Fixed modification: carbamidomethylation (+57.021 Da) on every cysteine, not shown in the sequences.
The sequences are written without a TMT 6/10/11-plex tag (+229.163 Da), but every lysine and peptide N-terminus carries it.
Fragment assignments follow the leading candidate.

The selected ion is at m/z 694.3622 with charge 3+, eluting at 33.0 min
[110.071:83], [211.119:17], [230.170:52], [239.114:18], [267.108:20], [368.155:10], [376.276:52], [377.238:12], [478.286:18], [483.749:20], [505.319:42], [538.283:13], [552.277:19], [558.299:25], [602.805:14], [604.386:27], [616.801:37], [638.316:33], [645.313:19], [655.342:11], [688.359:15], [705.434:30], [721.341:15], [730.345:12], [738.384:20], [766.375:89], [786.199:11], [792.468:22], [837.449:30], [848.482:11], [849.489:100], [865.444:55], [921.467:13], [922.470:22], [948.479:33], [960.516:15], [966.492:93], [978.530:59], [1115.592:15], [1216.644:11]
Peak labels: Imm-H (110.071) | int TH-CO (211.119) | tag ion (230.170) | int TH (239.114) | int HE (267.108) | int THE (368.155) | y1 (376.276) | b1 (377.238) | b2 (478.286) | y2 (505.319) | b7(2+) (552.277) | y8(2+) (558.299) | y3 (604.386) | b8(2+) (616.801) | b3 (638.316) | b9(2+) (645.313) | precursor-H2O(3+) (688.359) | y4 (705.434) | b11-H2O(2+) (730.345) | a4 (738.384) | b4 (766.375) | y5 (792.468) | a5 (837.449) | y6 (849.489) | b5 (865.444) | b6-H2O (948.479) | y7-H2O (960.516) | b6 (966.492) | y7 (978.530) | y8 (1115.592) | y9 (1216.644)
Potential peptides:
1) FTCQVTHEGSTVEK [confident]
Modifications: only the fixed ones
Share of listed intensity explained: 89%
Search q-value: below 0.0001
Observed mass: 2080.065 Da

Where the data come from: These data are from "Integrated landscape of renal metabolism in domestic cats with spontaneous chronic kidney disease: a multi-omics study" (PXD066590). The sample comes from Felis catus. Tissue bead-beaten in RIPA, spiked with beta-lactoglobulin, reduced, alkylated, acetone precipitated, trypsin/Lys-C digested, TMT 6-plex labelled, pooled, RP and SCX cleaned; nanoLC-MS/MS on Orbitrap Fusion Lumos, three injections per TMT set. Conditions of this sample: material: kidney medulla. Proteins were cut into peptides with trypsin. Instrument for these spectra: Orbitrap Fusion Lumos.